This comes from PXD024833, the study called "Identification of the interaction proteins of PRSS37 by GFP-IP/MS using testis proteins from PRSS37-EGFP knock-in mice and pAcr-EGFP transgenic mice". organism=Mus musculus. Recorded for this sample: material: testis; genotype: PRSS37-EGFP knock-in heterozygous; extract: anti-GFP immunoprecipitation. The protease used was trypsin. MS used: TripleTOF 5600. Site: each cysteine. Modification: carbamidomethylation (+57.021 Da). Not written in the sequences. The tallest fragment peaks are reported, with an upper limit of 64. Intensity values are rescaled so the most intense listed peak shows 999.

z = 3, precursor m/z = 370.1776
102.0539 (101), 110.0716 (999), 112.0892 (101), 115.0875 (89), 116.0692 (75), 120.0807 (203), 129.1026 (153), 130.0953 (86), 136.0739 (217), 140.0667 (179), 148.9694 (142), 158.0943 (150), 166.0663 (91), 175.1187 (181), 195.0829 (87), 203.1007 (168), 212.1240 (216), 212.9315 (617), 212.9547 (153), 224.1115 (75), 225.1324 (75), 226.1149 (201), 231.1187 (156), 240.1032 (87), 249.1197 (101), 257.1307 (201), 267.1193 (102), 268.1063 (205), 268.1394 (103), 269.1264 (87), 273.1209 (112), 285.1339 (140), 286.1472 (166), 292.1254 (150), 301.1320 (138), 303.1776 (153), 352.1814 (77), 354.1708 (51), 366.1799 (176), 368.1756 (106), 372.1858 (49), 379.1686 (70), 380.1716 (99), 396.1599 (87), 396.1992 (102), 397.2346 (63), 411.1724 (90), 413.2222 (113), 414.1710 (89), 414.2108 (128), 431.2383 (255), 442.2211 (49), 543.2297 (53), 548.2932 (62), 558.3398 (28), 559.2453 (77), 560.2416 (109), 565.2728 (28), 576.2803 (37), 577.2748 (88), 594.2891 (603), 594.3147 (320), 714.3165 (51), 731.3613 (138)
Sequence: TEFHYQQR, confident
Modifications: none; Error: +1.1 ppm; Share of listed intensity explained: 41%; Bond coverage: 5 of 7; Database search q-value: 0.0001; Measured neutral mass: 1107.511 Da; Order taken from the database: T1-F3
Peaks accounted for:
102.0539 101 Imm-E
110.0716 999 Imm-H
112.0892 101 ?
115.0875 89 ?
116.0692 75 ?
120.0807 203 Imm-F
129.1026 153 ?
130.0953 86 ?
136.0739 217 Imm-Y
140.0667 179 ?
148.9694 142 ?
158.0943 150 y1-NH3
166.0663 91 ?
175.1187 181 y1
195.0829 87 ?
203.1007 168 a2
212.1240 216 ?
212.9315 617 ?
212.9547 153 ?
224.1115 75 ?
225.1324 75 ?
226.1149 201 ?
231.1187 156 ?
240.1032 87 ?
249.1197 101 ?
257.1307 201 ?
267.1193 102 ?
268.1063 205 ?
268.1394 103 ?
269.1264 87 ?
273.1209 112 ?
285.1339 140 ?
286.1472 166 y2-NH3
292.1254 150 ?
301.1320 138 ?
303.1776 153 y2
352.1814 77 ?
354.1708 51 ?
366.1799 176 y5++
368.1756 106 ?
372.1858 49 ?
379.1686 70 ?
380.1716 99 ?
396.1599 87 ?
396.1992 102 ?
397.2346 63 ?
411.1724 90 ?
413.2222 113 y3-H2O
414.1710 89 ?
414.2108 128 y3-NH3
431.2383 255 y3
442.2211 49 ?
543.2297 53 ?
548.2932 62 ?
558.3398 28 ?
559.2453 77 ?
560.2416 109 ?
565.2728 28 ?
576.2803 37 ?
577.2748 88 y4-NH3
594.2891 603 y4
594.3147 320 ?
714.3165 51 ?
731.3613 138 y5